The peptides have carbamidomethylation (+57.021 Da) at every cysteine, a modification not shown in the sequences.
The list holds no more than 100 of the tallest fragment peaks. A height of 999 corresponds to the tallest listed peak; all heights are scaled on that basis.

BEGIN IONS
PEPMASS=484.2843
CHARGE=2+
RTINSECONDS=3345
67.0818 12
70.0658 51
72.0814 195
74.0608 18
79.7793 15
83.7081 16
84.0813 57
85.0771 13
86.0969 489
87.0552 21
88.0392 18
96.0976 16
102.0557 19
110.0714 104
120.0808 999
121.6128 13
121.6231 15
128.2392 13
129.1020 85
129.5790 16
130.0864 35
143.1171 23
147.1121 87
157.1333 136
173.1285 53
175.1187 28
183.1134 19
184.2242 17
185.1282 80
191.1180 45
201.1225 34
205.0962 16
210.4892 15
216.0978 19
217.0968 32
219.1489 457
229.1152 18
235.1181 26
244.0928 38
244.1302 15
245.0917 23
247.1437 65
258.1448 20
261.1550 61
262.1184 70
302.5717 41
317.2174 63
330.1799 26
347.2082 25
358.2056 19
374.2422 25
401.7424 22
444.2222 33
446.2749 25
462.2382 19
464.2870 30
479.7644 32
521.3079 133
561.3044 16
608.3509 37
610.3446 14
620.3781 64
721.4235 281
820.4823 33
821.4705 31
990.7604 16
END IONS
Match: FVTVGFGIK (firm)
Calculated monoisotopic mass: 966.5539 Da | Mass error: +0.2 ppm | Intensity explained: 75% | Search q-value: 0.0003 | From protein: Elongation factor 1-beta (ASPBRDRAFT_120976, A0A1L9UQJ0) | Residues: 178-186 | Species: Aspergillus brasiliensis | Precursor neutral mass: 966.554 Da | Residues the ladder does not order: G7-I8
Ions assigned: immonium V 72.08 | immonium T 74.06 | immonium K-NH3 84.08 | immonium L/I 86.10 | immonium F 120.08 | y1-H2O 129.10 | y1-NH3 130.09 | y1 147.11 | internal VT-CO 173.13 | internal VT-H2O 183.11 | internal VT 201.12 | internal GF 205.10 | a2 219.15 | b2 247.14 | internal TVG 258.14 | y5++ 261.16 | internal GFG 262.12 | y3 317.22 | b3-H2O 330.18 | y8-H2O++ 401.74 | y4-H2O 446.27 | y4 464.29 | y5 521.31 | y6 620.38 | y7 721.42 | y8 820.48

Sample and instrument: This one is from Aspergillus brasiliensis CBS 101740. Recorded for this sample: strain: CBS 101740; material: conidia; treatment: pulsed light; dose: 1.24 J/cm2. The digesting enzyme was trypsin. Instrument used: Q Exactive HF.